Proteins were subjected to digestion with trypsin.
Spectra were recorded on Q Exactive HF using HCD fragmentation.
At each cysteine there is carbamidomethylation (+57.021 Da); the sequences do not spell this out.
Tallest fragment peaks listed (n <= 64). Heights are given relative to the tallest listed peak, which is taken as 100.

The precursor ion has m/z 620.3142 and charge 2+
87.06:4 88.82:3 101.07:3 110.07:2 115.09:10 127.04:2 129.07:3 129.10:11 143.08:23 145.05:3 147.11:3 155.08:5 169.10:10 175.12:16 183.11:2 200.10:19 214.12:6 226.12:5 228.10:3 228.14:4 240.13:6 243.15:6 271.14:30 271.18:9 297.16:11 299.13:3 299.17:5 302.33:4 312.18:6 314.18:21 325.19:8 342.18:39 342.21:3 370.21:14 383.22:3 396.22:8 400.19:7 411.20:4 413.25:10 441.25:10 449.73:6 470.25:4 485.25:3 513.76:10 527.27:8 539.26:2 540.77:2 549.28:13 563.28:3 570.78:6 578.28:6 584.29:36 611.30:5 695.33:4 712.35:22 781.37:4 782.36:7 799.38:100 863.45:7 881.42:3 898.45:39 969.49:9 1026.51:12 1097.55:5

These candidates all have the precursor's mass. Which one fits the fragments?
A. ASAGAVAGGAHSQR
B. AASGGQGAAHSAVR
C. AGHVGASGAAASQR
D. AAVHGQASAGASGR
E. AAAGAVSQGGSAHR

Pick E, AAAGAVSQGGSAHR.

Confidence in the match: 99%
Fragment matches: 175.12 = y1, 312.18 = y2, 383.22 = y3, 470.25 = y4, 527.27 = y5, 584.29 = y6, 712.35 = y7, 799.38 = y8, 400.19 = y8++, 898.45 = y9, 449.73 = y9++, 969.49 = y10, 485.25 = y10++, 1026.51 = y11, 513.76 = y11++, 1097.55 = y12, 549.28 = y12++, 143.08 = b2, 214.12 = b3, 271.14 = b4, 342.18 = b5, 441.25 = b6, 695.33 = y7-NH3, 781.37 = y8-H2O, 782.36 = y8-NH3, 881.42 = y9-NH3, 115.09 = a2, 243.15 = a4, 314.18 = a5, 413.25 = a6, 129.07 = internal AG, 200.10 = internal AAG, 228.14 = internal GAV, 299.17 = internal AGAV, 101.07 = Q immonium, 110.07 = H immonium